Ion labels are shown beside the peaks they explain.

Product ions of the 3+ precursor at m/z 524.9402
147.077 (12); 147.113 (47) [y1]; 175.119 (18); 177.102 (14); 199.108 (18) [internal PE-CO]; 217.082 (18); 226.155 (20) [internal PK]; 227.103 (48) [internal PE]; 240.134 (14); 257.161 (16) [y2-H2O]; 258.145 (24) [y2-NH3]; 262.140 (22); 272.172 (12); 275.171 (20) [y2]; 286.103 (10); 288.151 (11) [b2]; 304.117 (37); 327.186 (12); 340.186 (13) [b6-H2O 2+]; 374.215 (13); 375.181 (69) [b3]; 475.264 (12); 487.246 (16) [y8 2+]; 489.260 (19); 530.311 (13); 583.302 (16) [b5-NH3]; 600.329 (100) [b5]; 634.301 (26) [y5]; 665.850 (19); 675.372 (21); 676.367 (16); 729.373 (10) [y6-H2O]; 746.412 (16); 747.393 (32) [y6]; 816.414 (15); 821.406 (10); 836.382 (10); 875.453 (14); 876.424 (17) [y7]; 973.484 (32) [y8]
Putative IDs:
  RMSPKPELTEEQK [99%]
Modified residues: none
Chemical formula: C66H113N19O23S
Calculated monoisotopic mass: 1571.7977 Da
Precursor error: +0.7 ppm
Cleavages seen: 8 of 12
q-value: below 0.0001
Source protein: Centrin-2 (CETN2, Q2TBN3)
Residues: 18-30
Order not shown by the fragments: R1-M2, P4-K5, T9-E11

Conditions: organism=Bos taurus. Experimental condition: material: anterior pituitary; time: 21 weeks of age. Proteins were subjected to digestion with trypsin. Fragmentation: HCD; instrument: Q Exactive HF.